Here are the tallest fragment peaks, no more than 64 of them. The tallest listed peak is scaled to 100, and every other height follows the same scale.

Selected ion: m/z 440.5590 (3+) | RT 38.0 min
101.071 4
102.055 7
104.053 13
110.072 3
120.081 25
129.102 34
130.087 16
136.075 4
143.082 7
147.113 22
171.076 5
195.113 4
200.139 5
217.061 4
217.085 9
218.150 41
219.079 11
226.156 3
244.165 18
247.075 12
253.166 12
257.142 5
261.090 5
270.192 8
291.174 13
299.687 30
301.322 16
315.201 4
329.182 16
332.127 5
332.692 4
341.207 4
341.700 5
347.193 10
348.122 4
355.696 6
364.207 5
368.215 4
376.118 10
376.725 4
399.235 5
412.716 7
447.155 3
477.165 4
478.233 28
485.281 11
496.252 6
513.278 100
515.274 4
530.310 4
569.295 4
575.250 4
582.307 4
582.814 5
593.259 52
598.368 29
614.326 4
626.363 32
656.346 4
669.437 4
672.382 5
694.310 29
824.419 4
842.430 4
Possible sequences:
  LRENLTDMEAK (secure)
Mods: none | Calculated monoisotopic mass: 1318.6551 Da | Precursor error: +0.1 ppm | Intensity explained: 73% | Protein match: CAP-Gly domain-containing linker protein 1 (Clip1, Q922J3) | Observed mass: 1318.655 Da | Residues the ladder does not order: L1-R2
Fragment ions:
102.055: immonium E
104.053: immonium M
129.102: y_1-H2O
130.087: y_1-NH3
147.113: y_1
200.139: y_2-H2O
218.150: y_2
219.079: internal DM-CO
247.075: internal DM
253.166: b_2-NH3
257.142: b_4++
261.090: internal ME
270.192: b_2
329.182: y_3-H2O
332.127: internal MEA
347.193: y_3
348.122: internal TDM
355.696: b_6-NH3++
364.207: b_6++
376.118: internal DME
399.235: b_3
412.716: b_7-H2O++
447.155: internal DMEA
477.165: internal TDME
478.233: y_4
485.281: a_4
496.252: b_4-NH3
513.278: b_4
575.250: y_5-H2O
593.259: y_5
598.368: a_5
626.363: b_5
694.310: y_6
824.419: b_7-H2O
842.430: b_7

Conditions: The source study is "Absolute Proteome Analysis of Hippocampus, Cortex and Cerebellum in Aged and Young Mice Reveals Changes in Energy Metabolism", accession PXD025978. Organism: Mus musculus. Sample details: strain: C57BL/10J; extract: SDS lysate, MED FASP LysC and trypsin digest. Proteins were digested with trypsin. Spectra were acquired by HCD fragmentation; the instrument was Q Exactive HF.